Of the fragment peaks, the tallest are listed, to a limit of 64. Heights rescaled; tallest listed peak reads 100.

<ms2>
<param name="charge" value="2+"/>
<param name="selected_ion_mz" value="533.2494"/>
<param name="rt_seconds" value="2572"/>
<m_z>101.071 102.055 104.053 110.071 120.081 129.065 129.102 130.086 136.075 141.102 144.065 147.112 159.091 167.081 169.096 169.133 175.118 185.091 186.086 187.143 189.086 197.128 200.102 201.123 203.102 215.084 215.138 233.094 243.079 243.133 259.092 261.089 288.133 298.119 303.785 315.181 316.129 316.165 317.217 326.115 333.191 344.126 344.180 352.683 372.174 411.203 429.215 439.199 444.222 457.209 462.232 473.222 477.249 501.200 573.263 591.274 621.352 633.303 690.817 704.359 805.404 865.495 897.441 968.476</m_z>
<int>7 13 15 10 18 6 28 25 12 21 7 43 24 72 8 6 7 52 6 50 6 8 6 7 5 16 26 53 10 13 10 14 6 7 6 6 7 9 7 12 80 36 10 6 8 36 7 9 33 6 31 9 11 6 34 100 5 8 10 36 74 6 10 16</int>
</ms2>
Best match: EMTLEEWK
Confidence: secure, 99%
Lower-ranked matches: none
PTMs: none
Elemental formula: C47H72N10O16S
Calculated mass: 1064.4848 Da
Matched intensity: 66%
Bonds covered: 6 of 7
Precursor neutral mass: 1064.484 Da
Matched peaks: a1 at 102.055, imm(M) at 104.053, y1-H2O at 129.102, y1-NH3 at 130.086, y1 at 147.112, imm(W) at 159.091, int TL-CO at 187.143, int TL-H2O at 197.128, int TL at 215.138, a2 at 233.094, b2-H2O at 243.079, int LE at 243.133, int EE at 259.092, b2 at 261.089, int EW-CO at 288.133, int EW-H2O at 298.119, y2-H2O at 315.181, int EW at 316.129, y2-NH3 at 316.165, y2 at 333.191, b3-H2O at 344.126, int TLE at 344.180, y5^2 at 352.683, int LEE at 372.174, y3-H2O at 444.222, b4-H2O at 457.209, y3 at 462.232, int TLEE at 473.222, y4-H2O at 573.263, y4 at 591.274, y5 at 704.359, y6 at 805.404

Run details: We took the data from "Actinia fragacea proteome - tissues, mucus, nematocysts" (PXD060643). Taxonomy: Actinia fragacea. Sample conditions: extract: SDT buffer protein extract, trypsin digest. Proteins were cut into peptides with trypsin. Measured on Q Exactive HF (HCD).